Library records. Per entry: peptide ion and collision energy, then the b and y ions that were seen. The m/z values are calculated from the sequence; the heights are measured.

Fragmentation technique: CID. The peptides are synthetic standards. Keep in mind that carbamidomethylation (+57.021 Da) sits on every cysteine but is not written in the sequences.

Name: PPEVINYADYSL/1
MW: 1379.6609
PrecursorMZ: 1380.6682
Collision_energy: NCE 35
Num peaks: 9
423.224 11 b4
536.308 25 b5
650.351 13 b6
813.414 17 b7
884.451 17 b8
999.478 100 b9
1162.542 22 b10
1249.573 15 b11
1283.615 3 y11

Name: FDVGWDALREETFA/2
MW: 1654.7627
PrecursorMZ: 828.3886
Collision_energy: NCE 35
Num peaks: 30
237.123 3 y2
263.103 3 b2
338.171 10 y3
362.171 5 b3
419.193 5 b4
467.214 4 y4
526.256 3 y9^2
595.285 3 b10^2
596.256 9 y5
605.272 21 b5
647.807 5 y11^2
659.807 16 b11^2
697.341 36 y12^2
710.331 100 b12^2
720.299 18 b6
752.357 62 y6
754.854 5 y13^2
783.865 70 b13^2
791.336 14 b7
865.441 21 y7
904.420 26 b8
936.479 26 y8
1051.505 58 y9
1060.521 35 b9
1189.564 16 b10
1237.585 14 y10
1294.606 27 y11
1318.606 56 b11
1393.675 3 y12
1419.654 56 b12

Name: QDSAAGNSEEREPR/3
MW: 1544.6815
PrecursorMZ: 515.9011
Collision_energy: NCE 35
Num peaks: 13
244.093 2 b2
272.172 21 y2
279.161 2 y4^2
343.683 4 y5^2
451.720 7 y7^2
473.199 1 b5
508.741 4 y8^2
537.252 100 y9^2
572.771 66 y10^2
608.289 12 y11^2
637.766 12 b12^2
651.805 29 y12^2
709.319 4 y13^2

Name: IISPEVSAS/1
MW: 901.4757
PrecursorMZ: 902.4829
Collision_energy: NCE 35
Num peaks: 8
314.207 9 b3
363.187 2 y4
540.303 9 b5
589.283 100 y6
639.371 58 b6
676.315 56 y7
726.403 22 b7
797.440 83 b8

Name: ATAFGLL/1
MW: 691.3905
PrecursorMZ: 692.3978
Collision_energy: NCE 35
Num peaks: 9
244.129 2 b3
245.186 1 y2
302.207 2 y3
391.198 6 b4
448.219 8 b5
449.276 13 y4
520.313 7 y5
561.303 100 b6
621.361 2 y6

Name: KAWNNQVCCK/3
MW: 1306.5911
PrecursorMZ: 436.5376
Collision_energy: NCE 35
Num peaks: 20
147.113 2 y1
200.139 15 b2
234.091 3 y3^2
283.625 3 y4^2
307.143 1 y2
307.656 4 b5^2
347.654 4 y5^2
371.685 32 b6^2
386.219 1 b3
404.676 9 y6^2
421.219 100 b7^2
467.174 70 y3
500.262 3 b4
501.235 2 b8^2
554.737 4 y8^2
566.242 21 y4
581.250 4 b9^2
590.255 2 y9^2
614.305 3 b5
742.363 7 b6

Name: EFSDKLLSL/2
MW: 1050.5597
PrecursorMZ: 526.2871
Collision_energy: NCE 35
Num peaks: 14
219.134 100 y2
277.118 6 b2
332.218 12 y3
388.232 8 y7^2
445.302 9 y4
460.740 26 b8^2
461.766 8 y8^2
573.397 8 y5
607.272 2 b5
688.424 6 y6
720.356 3 b6
775.456 28 y7
833.440 20 b7
920.472 9 b8

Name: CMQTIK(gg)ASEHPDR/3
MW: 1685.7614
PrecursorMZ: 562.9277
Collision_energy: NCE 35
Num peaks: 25
175.119 7 y1
262.632 9 y4^2
292.078 13 b2
327.154 1 y5^2
370.670 8 y6^2
387.199 33 y3
406.188 14 y7^2
420.137 15 b3
438.707 1 b6^2
517.742 3 b8^2
521.185 10 b4
524.258 30 y4
527.257 88 y8^2
582.263 2 b9^2
583.799 25 y9^2
634.269 60 b5
650.792 5 b10^2
653.300 6 y5
698.352 100 y11^2
740.332 12 y6
756.832 10 b12^2
763.873 13 y12^2
811.369 15 y7
876.407 12 b6
1053.507 1 y8

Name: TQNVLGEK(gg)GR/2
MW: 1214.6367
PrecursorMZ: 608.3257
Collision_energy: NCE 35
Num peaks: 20
175.119 1 y1
230.114 22 b2
232.140 9 y2
344.156 15 b3
387.217 1 y6^2
443.225 37 b4
474.278 20 y3
492.759 1 b8^2
493.773 8 y8^2
521.270 5 b9^2
556.309 35 b5
557.802 6 y9^2
603.321 5 y4
660.342 99 y5
742.373 4 b7
773.426 100 y6
872.495 17 y7
984.511 9 b8
986.538 46 y8
1041.532 3 b9

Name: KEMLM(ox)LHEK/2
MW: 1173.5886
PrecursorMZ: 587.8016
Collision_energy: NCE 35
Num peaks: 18
258.145 23 b2
276.155 17 y2
389.185 8 b3
413.214 21 y3
450.228 19 b7^2
459.233 4 y7^2
502.269 19 b4
514.749 75 b8^2
523.754 85 y8^2
526.298 21 y4
649.305 4 b5
673.334 21 y5
762.389 12 b6
786.418 26 y6
899.448 47 b7
917.458 77 y7
1028.490 49 b8
1046.501 100 y8

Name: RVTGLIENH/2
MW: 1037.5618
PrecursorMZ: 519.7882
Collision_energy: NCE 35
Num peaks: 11
156.077 25 y1
270.120 32 y2
357.224 4 b3
399.162 14 y3
414.246 4 b4
527.330 21 b5
640.414 57 b6
769.457 100 b7
783.400 4 y7
882.468 7 y8
883.500 100 b8

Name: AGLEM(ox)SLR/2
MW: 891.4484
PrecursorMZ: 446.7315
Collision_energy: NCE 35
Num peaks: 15
175.119 11 y1
242.150 16 b3
288.203 8 y2
326.160 9 y5^2
371.193 15 b4
375.235 27 y3
382.702 100 y6^2
411.213 34 y7^2
518.228 9 b5
522.270 60 y4
605.260 3 b6
651.313 88 y5
718.344 7 b7
764.397 9 y6
821.419 6 y7

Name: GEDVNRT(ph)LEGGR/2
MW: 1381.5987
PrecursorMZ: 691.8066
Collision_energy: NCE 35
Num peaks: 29
232.140 2 y2
289.162 54 y3
302.098 7 b3
336.159 1 b6^2
356.655 8 y6^2
401.167 5 b4
418.204 27 y4
434.705 5 y7^2
483.208 11 b8^2
491.727 81 y8^2
515.210 5 b5
531.289 76 y5
541.261 100 y9^2
547.729 5 b9^2
576.240 8 b10^2
598.775 77 y10^2
604.751 16 b11^2
663.296 18 y11^2
671.311 26 b6
712.303 3 y6
852.325 17 b7
868.404 24 y7
965.409 8 b8
982.447 6 y8
1081.515 2 y9
1094.451 44 b9
1151.473 2 b10
1196.542 2 y10
1208.494 3 b11